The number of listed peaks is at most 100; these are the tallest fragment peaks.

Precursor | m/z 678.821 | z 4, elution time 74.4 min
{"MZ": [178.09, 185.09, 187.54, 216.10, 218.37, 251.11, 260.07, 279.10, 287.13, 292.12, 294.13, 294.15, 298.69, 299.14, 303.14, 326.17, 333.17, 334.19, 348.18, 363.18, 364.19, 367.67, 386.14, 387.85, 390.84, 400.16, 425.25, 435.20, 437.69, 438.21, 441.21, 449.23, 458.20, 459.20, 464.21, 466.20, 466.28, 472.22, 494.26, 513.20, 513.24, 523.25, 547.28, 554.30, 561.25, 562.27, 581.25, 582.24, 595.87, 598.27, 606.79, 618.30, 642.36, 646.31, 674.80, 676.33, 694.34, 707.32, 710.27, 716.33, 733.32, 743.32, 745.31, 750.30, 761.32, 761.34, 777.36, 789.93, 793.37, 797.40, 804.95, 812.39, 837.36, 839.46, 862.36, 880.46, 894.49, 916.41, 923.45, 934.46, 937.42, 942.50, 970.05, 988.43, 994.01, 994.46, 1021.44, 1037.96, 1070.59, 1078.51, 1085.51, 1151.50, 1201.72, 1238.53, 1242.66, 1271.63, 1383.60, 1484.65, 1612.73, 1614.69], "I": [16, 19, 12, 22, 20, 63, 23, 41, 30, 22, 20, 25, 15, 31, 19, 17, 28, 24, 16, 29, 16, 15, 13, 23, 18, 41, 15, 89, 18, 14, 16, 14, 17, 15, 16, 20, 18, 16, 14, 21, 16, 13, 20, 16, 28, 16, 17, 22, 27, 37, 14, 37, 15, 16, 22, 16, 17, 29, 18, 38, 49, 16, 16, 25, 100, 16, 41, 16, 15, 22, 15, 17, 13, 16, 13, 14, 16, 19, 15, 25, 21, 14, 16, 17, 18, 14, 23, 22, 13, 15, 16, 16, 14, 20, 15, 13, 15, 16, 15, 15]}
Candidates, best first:
1) DYRYYPYQSFQTPQHPSFLFQ (highly likely, 90%)
Mods: none | Chemical formula: C130H170N30O35 | Intensity explained: 17% | Bonds covered: 9 of 20 | Precursor neutral mass: 2711.255 Da | Order not fixed by the main ion series: D1-Y2, P6-Y7, Q8-F10, Q11-T12, P13-S17, F18-L19, F20-Q21
Peak annotations: 279.10 b2, 294.15 y2, 435.20 b3, 554.30 y4, 598.27 b4, 743.32 b5-H2O, 761.32 b5, 1021.44 b7, 1383.60 b10, 1612.73 b12

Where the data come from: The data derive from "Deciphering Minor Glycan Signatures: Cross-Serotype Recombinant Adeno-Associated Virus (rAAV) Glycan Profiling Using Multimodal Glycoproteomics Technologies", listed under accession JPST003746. The proteins underwent Asp-N digestion. Acquired on timsTOF fleX MALDI-2.